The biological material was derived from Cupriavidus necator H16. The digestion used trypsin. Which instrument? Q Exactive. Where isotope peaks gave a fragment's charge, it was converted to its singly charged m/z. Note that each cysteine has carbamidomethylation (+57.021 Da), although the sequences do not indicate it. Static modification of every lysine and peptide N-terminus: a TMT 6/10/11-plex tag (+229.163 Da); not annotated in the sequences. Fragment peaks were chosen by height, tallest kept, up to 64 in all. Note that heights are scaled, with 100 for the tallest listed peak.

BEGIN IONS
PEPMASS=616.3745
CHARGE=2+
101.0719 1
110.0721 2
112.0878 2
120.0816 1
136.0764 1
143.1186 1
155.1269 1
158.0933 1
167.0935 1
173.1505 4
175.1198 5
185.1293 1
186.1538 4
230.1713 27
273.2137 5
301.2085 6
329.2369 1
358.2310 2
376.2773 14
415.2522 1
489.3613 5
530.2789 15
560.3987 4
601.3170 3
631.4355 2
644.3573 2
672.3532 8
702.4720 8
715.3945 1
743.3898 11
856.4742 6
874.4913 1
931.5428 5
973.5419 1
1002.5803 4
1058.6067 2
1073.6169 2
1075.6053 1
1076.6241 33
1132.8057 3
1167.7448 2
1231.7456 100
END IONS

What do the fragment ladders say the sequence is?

Precursor m/z 616.3745 at 2+ works out to 1230.734 Da neutral mass.

y series (read from the C-terminus; start 19.018, water plus a proton):
y1 376.2773: +357.2595 = K(+229.16)
y2 489.3613: +113.0840 = L/I
y3 560.3987: +71.0374 = A
y4 631.4355: +71.0368 = A
y5 702.4720: +71.0365 = A
y? 931.5428: +229.0708 = a gap (could be D + N, in either order)
Subtracting the last y ion from MH+: 300.20 = A with the terminal +229.16

Take a proton (1.007) as the start and read the b series from the N-terminus:
b1 301.2085: +300.2012 = A with the terminal +229.16
b2 358.2310: +57.0225 = G
b3 415.2522: +57.0212 = G
b4 530.2789: +115.0267 = D
b5 601.3170: +71.0381 = A
b6 672.3532: +71.0362 = A
b7 743.3898: +71.0366 = A
b8 856.4742: +113.0844 = L/I
The gap from the last b ion to the whole peptide (MH+, less water) is 357.26, which corresponds to K(+229.16)

The match is AGGDAAAIK (calculated mass 1230.734 Da). The mass differences alone cannot distinguish L from I.

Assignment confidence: high
Other possibilities: AGGDAAALK - very low
Ions assigned, assuming the first: precursor 1231.7456, whole tag 230.1713, b4 530.2789, y1 376.2773, b7 743.3898, b6 672.3532, y5 702.4720, b8 856.4742, b1 301.2085, y2 489.3613, a1 273.2137, y8 931.5428, y3 560.3987, b5 601.3170, y4 631.4355, b2 358.2310, a6 644.3573, b3 415.2522, a7 715.3945